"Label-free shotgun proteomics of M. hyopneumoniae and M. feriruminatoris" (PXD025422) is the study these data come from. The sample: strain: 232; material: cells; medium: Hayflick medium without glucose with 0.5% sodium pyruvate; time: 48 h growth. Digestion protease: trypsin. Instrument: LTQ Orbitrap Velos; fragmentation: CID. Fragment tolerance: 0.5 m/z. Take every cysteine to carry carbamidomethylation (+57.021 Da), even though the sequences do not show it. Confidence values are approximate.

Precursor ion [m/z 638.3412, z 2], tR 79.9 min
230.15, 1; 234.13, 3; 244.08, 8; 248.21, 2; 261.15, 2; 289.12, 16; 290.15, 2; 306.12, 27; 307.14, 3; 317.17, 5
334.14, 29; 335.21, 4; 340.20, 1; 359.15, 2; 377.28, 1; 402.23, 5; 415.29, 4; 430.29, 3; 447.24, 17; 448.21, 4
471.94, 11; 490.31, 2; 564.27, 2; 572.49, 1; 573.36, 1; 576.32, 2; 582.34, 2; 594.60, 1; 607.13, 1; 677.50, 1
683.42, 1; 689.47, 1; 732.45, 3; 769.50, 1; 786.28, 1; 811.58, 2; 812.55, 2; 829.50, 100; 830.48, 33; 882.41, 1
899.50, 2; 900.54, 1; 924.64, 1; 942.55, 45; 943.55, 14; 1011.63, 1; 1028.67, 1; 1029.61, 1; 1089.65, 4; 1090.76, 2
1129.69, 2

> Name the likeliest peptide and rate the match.
WFLPNQIETK
Match confidence: 99%

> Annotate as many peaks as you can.
y7: 829.50
y8: 942.55
y7 isotope: 830.48
b2: 334.14
a2: 306.12
b3: 447.24
y8 isotope: 943.55
y8++: 471.94
b2-NH3: 317.17
y7++: 415.29
b3 isotope: 448.21
y9: 1089.65
b3-NH3: 430.29
y6: 732.45
y4: 490.31
y9 isotope: 1090.76
y2: 248.21

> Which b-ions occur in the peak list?
b2 and b3.

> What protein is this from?
ATPase dynein-related AAA domain-containing protein (mhp696, Q5ZZL2, Mesomycoplasma hyopneumoniae), residues 795 to 804.